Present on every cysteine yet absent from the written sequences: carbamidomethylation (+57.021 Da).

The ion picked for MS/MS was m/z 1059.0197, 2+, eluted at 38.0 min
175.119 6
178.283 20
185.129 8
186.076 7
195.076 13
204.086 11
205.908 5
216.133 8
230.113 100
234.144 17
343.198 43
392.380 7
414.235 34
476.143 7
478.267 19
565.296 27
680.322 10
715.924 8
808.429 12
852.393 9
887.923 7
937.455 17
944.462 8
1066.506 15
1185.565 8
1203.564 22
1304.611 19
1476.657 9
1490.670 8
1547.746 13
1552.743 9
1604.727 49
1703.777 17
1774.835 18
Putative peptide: TQIAVGGWTHEEKDSPFSK, 99%
Modifications: none | Elemental formula: C94H141N25O31 | Precursor error: +1.1 ppm | Explained intensity: 82% | Neutral mass: 2116.025 Da
Ions assigned: 230.113 = b2 | 1604.727 = y14 | 343.198 = b3 | 414.235 = b4 | 565.296 = y5 | 1203.564 = y10 | 478.267 = y4 | 1304.611 = y11 | 1774.835 = y16 | 234.144 = y2 | 1703.777 = y15 | 937.455 = y8 | 1066.506 = y9 | 808.429 = y7 | 680.322 = y6 | 852.393 = y15^2 | 1552.743 = b14 | 944.462 = y17^2 | 1490.670 = y12 | 185.129 = internal IA | 216.133 = y2-H2O | 1185.565 = y10-H2O | 887.923 = y16^2

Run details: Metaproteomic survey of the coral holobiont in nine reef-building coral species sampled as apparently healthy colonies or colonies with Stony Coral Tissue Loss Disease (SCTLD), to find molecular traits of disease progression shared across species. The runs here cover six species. The peptides come from proteins digested with trypsin. The instrument in this experiment was Orbitrap Fusion Lumos.